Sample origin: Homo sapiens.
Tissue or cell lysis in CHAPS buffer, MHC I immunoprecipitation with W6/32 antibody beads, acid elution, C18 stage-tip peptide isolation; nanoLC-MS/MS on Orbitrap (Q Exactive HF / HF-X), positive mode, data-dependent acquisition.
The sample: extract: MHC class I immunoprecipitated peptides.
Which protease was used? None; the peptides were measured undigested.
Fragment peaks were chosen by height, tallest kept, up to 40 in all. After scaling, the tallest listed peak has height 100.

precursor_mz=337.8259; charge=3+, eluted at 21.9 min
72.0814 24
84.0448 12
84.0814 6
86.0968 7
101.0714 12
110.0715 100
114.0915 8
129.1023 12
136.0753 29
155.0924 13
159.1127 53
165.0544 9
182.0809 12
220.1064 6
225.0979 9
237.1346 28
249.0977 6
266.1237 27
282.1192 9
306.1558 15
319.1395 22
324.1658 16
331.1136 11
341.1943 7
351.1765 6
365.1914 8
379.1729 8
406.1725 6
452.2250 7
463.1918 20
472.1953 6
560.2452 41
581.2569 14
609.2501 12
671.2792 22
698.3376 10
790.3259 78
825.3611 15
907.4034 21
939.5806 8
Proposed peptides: {"SVHQPGSHY": "99%"}
Elemental formula: C44H62N14O14
Calculated mass: 1010.4570 Da
Precursor mass error: -1.1 ppm
Matched intensity: 70%
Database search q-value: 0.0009
From protein: Cysteine-rich PDZ-binding protein (CRIPT, Q9P021)
Taxon: Homo sapiens
Order taken from the database: S1-V2
Interpreted peaks:
72.0814 24 imm(V)
84.0448 12 imm(Q-NH3)
84.0814 6 n/a
86.0968 7 n/a
101.0714 12 imm(Q)
110.0715 100 imm(H)
114.0915 8 n/a
129.1023 12 n/a
136.0753 29 imm(Y)
155.0924 13 n/a
159.1127 53 a2
165.0544 9 n/a
182.0809 12 y1
220.1064 6 n/a
225.0979 9 SH internal
237.1346 28 VH internal
249.0977 6 n/a
266.1237 27 HQ internal
282.1192 9 GSH internal
306.1558 15 b3-H2O
319.1395 22 y2
324.1658 16 b3
331.1136 11 n/a
341.1943 7 n/a
351.1765 6 n/a
365.1914 8 VHQ internal
379.1729 8 PGSH internal
406.1725 6 y3
452.2250 7 b4
463.1918 20 y4
472.1953 6 n/a
560.2452 41 y5
581.2569 14 n/a
609.2501 12 n/a
671.2792 22 y6-NH3
698.3376 10 n/a
790.3259 78 n/a
825.3611 15 y7
907.4034 21 y8-NH3
939.5806 8 n/a